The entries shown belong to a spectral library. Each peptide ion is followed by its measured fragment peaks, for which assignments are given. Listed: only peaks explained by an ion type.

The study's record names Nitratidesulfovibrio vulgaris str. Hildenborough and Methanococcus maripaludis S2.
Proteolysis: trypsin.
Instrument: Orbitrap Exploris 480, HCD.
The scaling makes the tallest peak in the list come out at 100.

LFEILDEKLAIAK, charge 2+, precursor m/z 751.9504
mz 120.081 abund 37 imm. F, mz 129.103 abund 37 y1-H2O, mz 130.087 abund 8 y1-NH3, mz 147.113 abund 22 y1,
mz 215.140 abund 12 internal EI-CO, mz 218.151 abund 31 y2, mz 233.165 abund 87 a2, mz 243.134 abund 11 internal EI,
mz 261.160 abund 75 b2, mz 277.119 abund 21 internal FE, mz 331.235 abund 9 y3, mz 390.204 abund 100 b3,
mz 402.273 abund 13 y4, mz 475.292 abund 10 a4, mz 500.805 abund 10 y9^2+, mz 503.288 abund 24 b4,
mz 515.358 abund 13 y5, mz 612.866 abund 15 y11-H2O^2+, mz 621.871 abund 32 y11^2+, mz 643.455 abund 13 y6,
mz 670.378 abund 22 b12-NH3^2+, mz 695.406 abund 31 y12^2+, mz 772.497 abund 22 y7, mz 887.523 abund 70 y8,
mz 1000.607 abund 91 y9, mz 1113.691 abund 44 y10, mz 1172.660 abund 17 b10, mz 1242.734 abund 48 y11,
mz 1285.744 abund 9 b11
Confidence: very high